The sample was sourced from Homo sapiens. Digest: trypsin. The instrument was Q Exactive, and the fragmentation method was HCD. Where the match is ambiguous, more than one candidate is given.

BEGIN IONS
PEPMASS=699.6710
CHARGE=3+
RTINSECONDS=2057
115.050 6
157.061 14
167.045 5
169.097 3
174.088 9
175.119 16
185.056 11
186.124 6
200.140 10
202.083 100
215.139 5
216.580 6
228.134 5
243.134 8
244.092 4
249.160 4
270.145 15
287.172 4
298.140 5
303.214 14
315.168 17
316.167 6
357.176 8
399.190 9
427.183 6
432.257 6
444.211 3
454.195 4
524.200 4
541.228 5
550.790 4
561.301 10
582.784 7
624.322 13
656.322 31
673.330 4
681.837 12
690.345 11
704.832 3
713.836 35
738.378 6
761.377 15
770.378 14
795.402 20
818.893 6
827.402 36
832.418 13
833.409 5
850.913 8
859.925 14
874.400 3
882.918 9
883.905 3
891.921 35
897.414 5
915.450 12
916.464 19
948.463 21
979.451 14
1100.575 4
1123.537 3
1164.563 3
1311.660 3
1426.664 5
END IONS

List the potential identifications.
SNLENIDFK[+57.0215]M[+15.9949]AAEEEKR
ID confidence: 90%

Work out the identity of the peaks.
{"175.119": "y_1", "303.214": "y_2", "432.257": "y_3", "561.301": "y_4", "690.345": "y_5", "761.377": "y_6", "832.418": "y_7", "979.451": "y_8", "1164.563": "y_9", "582.784": "y_9++", "656.322": "y_10++", "1426.664": "y_11", "713.836": "y_11++", "770.378": "y_12++", "827.402": "y_13++", "891.921": "y_14++", "948.463": "y_15++", "202.083": "b_2", "315.168": "b_3", "444.211": "b_4", "915.450": "y_8-CH4SO", "1100.575": "y_9-CH4SO", "550.790": "y_9-CH4SO++", "624.322": "y_10-CH4SO++", "681.837": "y_11-CH4SO++", "704.832": "y_11-H2O++", "738.378": "y_12-CH4SO++", "795.402": "y_13-CH4SO++", "818.893": "y_13-NH3++", "859.925": "y_14-CH4SO++", "882.918": "y_14-H2O++", "916.464": "y_15-CH4SO++", "185.056": "b_2-NH3", "298.140": "b_3-NH3", "427.183": "b_4-NH3", "541.228": "b_5-NH3", "174.088": "a_2", "287.172": "a_3", "200.140": "NL-CO internal", "215.139": "LE-CO internal", "228.134": "NL internal", "243.134": "LE internal", "244.092": "EN internal", "357.176": "NLE internal"}

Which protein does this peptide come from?
Adenylosuccinate lyase (ADSL, P30566), residues 67 to 83.

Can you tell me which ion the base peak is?
m/z 202.083, ion b_2, the first 2 residues (SN), charge 1+.